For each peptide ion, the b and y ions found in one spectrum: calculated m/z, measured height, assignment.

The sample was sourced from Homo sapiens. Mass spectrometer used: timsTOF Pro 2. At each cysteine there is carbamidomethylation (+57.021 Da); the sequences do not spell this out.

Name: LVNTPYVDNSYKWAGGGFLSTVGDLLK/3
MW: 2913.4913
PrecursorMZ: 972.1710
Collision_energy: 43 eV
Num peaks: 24
327.2027 79 b3
373.2809 45 y3
428.2504 63 b4
525.3031 42 b5
545.3293 26 y5
632.3508 16 y13^2
644.3978 16 y6
745.4454 68 y7
787.4349 18 b7
832.4775 35 y8
911.9416 100 b17^2
945.5615 61 y9
1064.5391 79 y20^2
1085.5338 74 b20^2
1114.0734 58 y21^2
1195.6050 35 y22^2
1206.6729 39 y12
1244.1313 58 y23^2
1263.6943 56 y13
1271.6161 61 b24^2
1294.6552 42 y24^2
1334.7314 16 y14
1351.6766 39 y25^2
1401.2108 18 y26^2

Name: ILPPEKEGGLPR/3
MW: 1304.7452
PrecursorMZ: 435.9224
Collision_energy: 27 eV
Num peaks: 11
378.7218 34 y7^2
385.2558 33 y3
442.2773 36 y4
443.2431 80 y8^2
491.7694 78 y9^2
499.2987 77 y5
540.2958 91 y10^2
628.3413 91 y6
756.4363 100 y7
885.4789 33 y8
982.5316 86 y9

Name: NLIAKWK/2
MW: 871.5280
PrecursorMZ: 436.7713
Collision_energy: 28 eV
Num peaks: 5
228.1343 38 b2
341.2183 24 b3
532.3242 100 y4
645.4083 75 y5
758.4923 35 y6

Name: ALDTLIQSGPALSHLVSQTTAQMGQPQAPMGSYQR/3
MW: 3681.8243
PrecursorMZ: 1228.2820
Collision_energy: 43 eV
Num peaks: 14
627.3712 35 b6
789.8612 35 y14^2
909.4247 47 y8
1117.0947 19 b22^2
1134.5360 40 y10
1182.6150 42 b23^2
1211.1257 72 b24^2
1275.1550 100 b25^2
1319.6161 40 y12
1392.6814 21 y26^2
1404.7482 25 b14
1423.2292 18 b28^2
1450.6566 39 y13
1649.7523 23 y15